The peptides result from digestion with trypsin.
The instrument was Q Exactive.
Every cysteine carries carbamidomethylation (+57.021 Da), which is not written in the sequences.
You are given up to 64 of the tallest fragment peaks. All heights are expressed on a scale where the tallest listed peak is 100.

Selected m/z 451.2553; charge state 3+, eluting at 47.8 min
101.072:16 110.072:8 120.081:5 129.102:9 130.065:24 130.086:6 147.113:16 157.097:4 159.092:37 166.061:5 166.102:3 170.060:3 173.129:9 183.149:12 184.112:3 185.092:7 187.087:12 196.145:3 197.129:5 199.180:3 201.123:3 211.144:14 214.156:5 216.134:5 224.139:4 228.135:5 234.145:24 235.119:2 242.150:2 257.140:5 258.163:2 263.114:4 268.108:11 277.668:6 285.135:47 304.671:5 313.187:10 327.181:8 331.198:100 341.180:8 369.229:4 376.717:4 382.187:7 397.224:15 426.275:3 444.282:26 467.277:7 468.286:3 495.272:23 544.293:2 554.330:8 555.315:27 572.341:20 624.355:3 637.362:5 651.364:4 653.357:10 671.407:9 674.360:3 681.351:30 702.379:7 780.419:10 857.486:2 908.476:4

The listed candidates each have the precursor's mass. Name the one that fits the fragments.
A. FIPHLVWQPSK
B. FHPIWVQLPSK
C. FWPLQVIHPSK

B, i.e. FHPIWVQLPSK. Tally of matched b and y ions: 7 for A, 15 for B and 5 for C.

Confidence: very strong
Peaks accounted for: {"101.072": "imm Q", "110.072": "imm H", "120.081": "imm F", "129.102": "y1-H2O", "130.086": "y1-NH3", "147.113": "y1", "157.097": "y3-H2O^2", "159.092": "imm W", "166.102": "y3^2", "183.149": "int. PI-CO", "185.092": "int. PS", "211.144": "int. PI", "214.156": "int. QL-CO", "216.134": "y2-H2O", "228.135": "int. VQ", "234.145": "y2", "235.119": "int. HP", "242.150": "int. QL", "257.140": "a2", "277.668": "y5-H2O^2", "285.135": "b2", "313.187": "y3-H2O", "331.198": "y3", "341.180": "b5^2", "382.187": "b3", "397.224": "int. PIW", "426.275": "y4-H2O", "444.282": "y4", "467.277": "a4", "468.286": "a4+i", "495.272": "b4", "554.330": "y5-H2O", "555.315": "y5-NH3", "572.341": "y5", "624.355": "int. PIWVQ", "653.357": "a5", "671.407": "y6", "681.351": "b5", "780.419": "b6", "857.486": "y7", "908.476": "b7"}